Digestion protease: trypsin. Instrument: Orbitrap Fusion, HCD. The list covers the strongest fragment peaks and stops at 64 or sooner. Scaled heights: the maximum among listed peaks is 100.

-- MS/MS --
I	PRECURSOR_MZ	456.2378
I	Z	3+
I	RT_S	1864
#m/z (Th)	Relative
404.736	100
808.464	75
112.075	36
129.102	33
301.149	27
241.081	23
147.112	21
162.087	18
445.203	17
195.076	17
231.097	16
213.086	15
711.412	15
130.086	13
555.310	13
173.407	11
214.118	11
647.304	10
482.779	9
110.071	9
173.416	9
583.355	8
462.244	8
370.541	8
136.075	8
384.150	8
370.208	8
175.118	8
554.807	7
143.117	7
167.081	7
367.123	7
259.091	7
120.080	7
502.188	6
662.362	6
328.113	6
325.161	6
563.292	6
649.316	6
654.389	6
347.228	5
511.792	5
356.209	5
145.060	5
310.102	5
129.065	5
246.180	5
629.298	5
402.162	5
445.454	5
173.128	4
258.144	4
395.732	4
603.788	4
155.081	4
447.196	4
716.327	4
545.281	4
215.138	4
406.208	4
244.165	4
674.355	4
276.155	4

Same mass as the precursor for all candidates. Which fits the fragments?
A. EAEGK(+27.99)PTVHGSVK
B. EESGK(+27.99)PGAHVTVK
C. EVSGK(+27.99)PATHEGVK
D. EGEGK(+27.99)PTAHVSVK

Select B (EESGK(+27.99)PGAHVTVK). Compare the matched b and y ions: 2 for A, 12 for B, 2 for C and 2 for D.

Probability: 0.90
Assignments: imm H = 110.07; int GA = 129.07; y1-H2O+ = 129.10; y1-NH3+ = 130.09; int SG = 145.06; y1+ = 147.11; int PG = 155.08; int GK(+27.99) = 214.12; y4-NH3++ = 215.14; a2+ = 231.10; b2-H2O+ = 241.08; y2+ = 246.18; b2+ = 259.09; int SGK(+27.99) = 301.15; b3-H2O+ = 328.11; y3+ = 347.23; y7++ = 356.21; y11+++ = 370.21; y11+++ M+1 = 370.54; y8-H2O++ = 395.73; y8++ = 404.74; int PGAHV = 462.24; y9++ = 482.78; y11++ = 554.81; int PGAHVT = 563.29; y5+ = 583.36; y6+ = 654.39; y7+ = 711.41; y8+ = 808.46